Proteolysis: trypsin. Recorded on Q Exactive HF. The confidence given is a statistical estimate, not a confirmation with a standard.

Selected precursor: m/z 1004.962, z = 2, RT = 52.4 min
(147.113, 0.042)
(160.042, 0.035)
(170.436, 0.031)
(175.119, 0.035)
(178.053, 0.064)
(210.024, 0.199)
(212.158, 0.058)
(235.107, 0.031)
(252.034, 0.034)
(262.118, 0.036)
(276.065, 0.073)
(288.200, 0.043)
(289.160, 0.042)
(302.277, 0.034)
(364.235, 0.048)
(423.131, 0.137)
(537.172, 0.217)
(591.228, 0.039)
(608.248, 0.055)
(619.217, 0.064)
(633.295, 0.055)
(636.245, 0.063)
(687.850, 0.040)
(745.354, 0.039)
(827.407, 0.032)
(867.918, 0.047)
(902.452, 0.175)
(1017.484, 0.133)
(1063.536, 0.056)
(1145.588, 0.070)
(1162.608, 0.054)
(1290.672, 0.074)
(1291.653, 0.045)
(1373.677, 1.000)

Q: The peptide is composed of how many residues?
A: Length: 17 residues.

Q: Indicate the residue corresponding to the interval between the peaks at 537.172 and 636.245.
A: The gap comes to 99.073. The residue that fits is valine (V), residue mass 99.068.

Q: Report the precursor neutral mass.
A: The m/z less the proton mass (1.00728), all multiplied by 2, is 2007.909 Da.

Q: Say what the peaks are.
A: 175.119 y1+, 262.118 FN internal, 276.065 b2+, 289.160 y2+, 423.131 b3+, 537.172 b4+, 608.248 a5+, 619.217 b5-NH3+, 633.295 y5+, 636.245 b5+, 902.452 y8+, 1017.484 y9+, 1145.588 y10+, 1373.677 y12+

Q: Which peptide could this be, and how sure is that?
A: C[+57.0215]DFNVPMKDGVITNENR, 0.99

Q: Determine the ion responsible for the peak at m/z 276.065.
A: That's b2+ at m/z 276.065, in other words the first 2 residues (CD), charge 1+.

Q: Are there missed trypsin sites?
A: The peptide has 1, after K8.

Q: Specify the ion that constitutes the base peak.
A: Ion: y12+. m/z: 1373.677. Corresponds to the last 12 residues (PMKDGVITNENR), charge 1+.

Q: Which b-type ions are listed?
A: b2, b3, b4 and b5.